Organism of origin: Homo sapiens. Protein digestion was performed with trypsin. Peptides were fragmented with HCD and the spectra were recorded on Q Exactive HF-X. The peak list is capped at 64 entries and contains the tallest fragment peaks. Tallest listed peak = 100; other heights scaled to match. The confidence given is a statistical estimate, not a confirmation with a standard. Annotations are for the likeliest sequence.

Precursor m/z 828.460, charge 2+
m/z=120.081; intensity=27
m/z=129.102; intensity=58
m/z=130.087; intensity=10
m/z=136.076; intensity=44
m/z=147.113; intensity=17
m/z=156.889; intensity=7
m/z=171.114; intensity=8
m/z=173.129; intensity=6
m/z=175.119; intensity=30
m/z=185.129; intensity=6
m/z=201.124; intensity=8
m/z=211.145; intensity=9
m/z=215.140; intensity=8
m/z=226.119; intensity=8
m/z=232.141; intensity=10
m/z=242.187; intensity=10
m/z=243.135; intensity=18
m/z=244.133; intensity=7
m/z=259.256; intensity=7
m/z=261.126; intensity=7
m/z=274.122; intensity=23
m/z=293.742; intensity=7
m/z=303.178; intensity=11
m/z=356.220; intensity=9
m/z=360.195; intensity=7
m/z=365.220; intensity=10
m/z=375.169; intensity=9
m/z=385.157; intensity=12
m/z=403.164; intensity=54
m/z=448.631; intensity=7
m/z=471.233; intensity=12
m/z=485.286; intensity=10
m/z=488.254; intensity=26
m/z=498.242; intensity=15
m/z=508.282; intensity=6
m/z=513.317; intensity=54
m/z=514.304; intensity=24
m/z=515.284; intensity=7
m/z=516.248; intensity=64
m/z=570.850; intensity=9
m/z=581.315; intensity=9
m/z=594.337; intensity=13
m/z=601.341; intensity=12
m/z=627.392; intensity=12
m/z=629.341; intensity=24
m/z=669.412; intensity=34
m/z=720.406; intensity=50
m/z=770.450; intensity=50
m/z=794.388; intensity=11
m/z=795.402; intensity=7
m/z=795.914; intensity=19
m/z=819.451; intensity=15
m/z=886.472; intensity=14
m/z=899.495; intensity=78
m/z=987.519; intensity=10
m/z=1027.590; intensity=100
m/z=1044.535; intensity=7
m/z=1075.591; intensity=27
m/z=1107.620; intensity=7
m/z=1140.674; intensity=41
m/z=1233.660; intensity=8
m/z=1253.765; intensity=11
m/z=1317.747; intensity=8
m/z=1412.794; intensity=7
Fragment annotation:
175.119  y1 +R
232.141  y2 +G
303.178  y3 +A
513.317  y5 +PI
669.412  y7 +GV
770.450  y8 +T
899.495  y9 +E
1027.590  y10 +K
514.304  y10^2
1140.674  y11 +I
570.850  y11^2
1253.765  y12 +L
627.392  y12^2
274.122  b3 +GCL
403.164  b4 +E
516.248  b5 +L
629.341  b6 +I
886.472  b8 +KE
987.519  b9 +T
1044.535  b10 +G
385.157  b4-H2O
498.242  b5-H2O
375.169  a4
488.254  a5
601.341  a6
819.451  p-H2O^2
185.129  int IA
211.145  int PI
215.140  int LE-CO
242.187  int IK
243.135  int LE
356.220  int LEL
Call: GCLELIKETGVPIAGR
Match confidence: 0.98
Not ruled out: none close
Theoretical neutral mass: 1654.9076 Da | Species: Homo sapiens | Observed mass: 1654.905 Da | Order taken from the database: G1-L3, P12-I13